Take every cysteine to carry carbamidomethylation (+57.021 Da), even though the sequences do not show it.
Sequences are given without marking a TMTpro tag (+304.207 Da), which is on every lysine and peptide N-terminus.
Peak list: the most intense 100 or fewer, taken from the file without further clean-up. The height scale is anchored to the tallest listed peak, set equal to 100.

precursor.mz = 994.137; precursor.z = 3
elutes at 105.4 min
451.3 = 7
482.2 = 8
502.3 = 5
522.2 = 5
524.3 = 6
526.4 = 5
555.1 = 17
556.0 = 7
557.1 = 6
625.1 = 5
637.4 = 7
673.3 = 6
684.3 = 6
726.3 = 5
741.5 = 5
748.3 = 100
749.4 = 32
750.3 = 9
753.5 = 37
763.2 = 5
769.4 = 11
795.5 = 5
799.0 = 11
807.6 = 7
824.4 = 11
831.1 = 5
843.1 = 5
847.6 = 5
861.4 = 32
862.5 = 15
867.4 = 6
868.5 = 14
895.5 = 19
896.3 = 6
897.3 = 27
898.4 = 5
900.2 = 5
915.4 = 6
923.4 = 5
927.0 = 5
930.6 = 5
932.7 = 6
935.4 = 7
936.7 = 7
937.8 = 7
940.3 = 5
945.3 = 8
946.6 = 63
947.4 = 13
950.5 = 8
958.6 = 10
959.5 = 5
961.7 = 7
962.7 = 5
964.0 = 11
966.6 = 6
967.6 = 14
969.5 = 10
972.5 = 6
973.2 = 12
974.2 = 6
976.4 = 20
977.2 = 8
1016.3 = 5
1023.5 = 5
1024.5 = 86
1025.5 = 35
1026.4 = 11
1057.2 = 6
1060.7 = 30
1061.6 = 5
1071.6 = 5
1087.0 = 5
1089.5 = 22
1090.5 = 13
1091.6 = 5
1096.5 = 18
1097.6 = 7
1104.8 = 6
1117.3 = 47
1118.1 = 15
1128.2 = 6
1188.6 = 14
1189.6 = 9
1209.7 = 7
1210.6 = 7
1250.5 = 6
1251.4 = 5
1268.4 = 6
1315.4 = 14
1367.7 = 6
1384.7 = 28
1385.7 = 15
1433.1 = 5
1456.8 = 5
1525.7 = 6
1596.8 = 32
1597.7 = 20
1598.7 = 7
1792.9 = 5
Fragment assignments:
522.2 → y5
748.3 → y7
861.4 → y8
1089.5 → y10
1188.6 → y11
1384.7 → y13
753.5 → b3
824.4 → b4
895.5 → b5
1024.5 → b6
1250.5 → b8
1525.7 → b10
1596.8 → b11
799.0 → b11(2+)
847.6 → b12(2+)
1792.9 → b13
897.3 → b13(2+)
946.6 → b14(2+)
1060.7 → b16(2+)
1117.3 → b17(2+)
1315.4 → b21(2+)
972.5 → y9-18
1071.6 → y10-18
749.4 → y7 M+1
862.5 → y8 M+1
896.3 → b5 M+1
1025.5 → b6 M+1
1090.5 → y10 M+1
1189.6 → y11 M+1
1251.4 → b8 M+1
1385.7 → y13 M+1
1597.7 → b11 M+1
Putative peptide: WDFAAEPEDCAPVVVELPEGIEM(ox)G
Probability: 0.99
Other candidates: none found
Modified residues: oxidation on M23
Chemical formula: C126[13C]7H199N27[15N]2O44S2
Matched intensity: 60%
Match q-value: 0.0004
Organism: Homo sapiens

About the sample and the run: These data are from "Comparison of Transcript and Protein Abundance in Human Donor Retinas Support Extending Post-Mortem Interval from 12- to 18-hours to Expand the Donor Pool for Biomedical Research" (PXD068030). Source organism: Homo sapiens. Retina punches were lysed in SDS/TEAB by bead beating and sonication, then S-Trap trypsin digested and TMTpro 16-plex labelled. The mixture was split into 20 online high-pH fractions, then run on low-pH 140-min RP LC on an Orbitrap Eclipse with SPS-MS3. The sample: material: retina (macular punch inferior to fovea); mixed in multiplex: post-mortem interval 12 h and 18 h, 7 donors; fraction: high pH fraction 20% acetonitrile. The proteins had been digested by trypsin. For these measurements the instrument was Orbitrap Eclipse and fragmentation was done by CID. Fragment m/z values are accurate only to about 0.5.